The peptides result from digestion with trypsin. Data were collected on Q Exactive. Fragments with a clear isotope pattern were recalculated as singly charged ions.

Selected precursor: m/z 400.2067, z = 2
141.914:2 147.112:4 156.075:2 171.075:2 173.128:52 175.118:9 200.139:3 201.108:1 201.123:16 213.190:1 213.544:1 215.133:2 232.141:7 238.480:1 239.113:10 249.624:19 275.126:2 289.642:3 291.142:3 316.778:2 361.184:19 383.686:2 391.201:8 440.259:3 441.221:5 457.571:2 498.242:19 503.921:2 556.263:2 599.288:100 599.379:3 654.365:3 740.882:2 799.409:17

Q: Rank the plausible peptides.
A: {"SITHEGR": "95%"}

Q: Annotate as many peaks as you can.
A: [(599.288, "y5"), (173.128, "a2"), (498.242, "y4"), (361.184, "y3"), (249.624, "y4^2"), (799.409, "precursor"), (201.123, "b2"), (239.113, "internal-TH"), (175.118, "y1"), (391.201, "precursor-H2O^2"), (232.141, "y2"), (291.142, "y5-H2O^2")]